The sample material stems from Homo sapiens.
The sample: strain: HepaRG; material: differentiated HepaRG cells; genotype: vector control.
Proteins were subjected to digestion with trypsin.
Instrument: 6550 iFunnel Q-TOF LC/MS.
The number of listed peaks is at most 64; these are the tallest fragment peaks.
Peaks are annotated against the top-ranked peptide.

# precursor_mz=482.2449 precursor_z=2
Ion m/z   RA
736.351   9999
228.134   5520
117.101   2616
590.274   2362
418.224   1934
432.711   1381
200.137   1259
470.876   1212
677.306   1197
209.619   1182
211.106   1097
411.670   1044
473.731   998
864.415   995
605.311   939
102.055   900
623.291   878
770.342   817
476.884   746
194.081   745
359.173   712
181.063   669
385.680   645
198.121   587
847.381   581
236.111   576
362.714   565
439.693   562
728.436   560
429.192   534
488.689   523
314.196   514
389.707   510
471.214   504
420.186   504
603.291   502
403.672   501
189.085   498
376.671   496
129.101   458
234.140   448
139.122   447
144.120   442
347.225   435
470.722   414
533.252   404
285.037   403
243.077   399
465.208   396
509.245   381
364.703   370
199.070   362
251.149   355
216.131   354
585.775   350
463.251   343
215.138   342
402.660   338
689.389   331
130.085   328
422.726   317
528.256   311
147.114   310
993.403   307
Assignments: 147.11 -> y1 +K, 347.23 -> y3 +LS, 605.31 -> y5 +EE, 736.35 -> y6 +M, 864.42 -> y7 +Q, 432.71 -> y7^2, 228.13 -> b2 +VQ, 359.17 -> b3 +M, 129.10 -> y1-18, 130.09 -> y1-17, 216.13 -> y2-18, 847.38 -> y7-17, 211.11 -> b2-17, 200.14 -> a2, 473.73 -> precursor-17^2, 102.06 -> imm. E
Likeliest peptide: VQMEELSK
Posterior probability: 99%
Calculated monoisotopic mass: 962.4743 Da
Protein's organism: Homo sapiens
Order not fixed by the main ion series: L6-S7
Probably co-isolated: EFHLNESGDPSSK (3+, m/z 482.89): 533.25 -> y5, 590.27 -> y6, 677.31 -> y7, 770.34 -> b6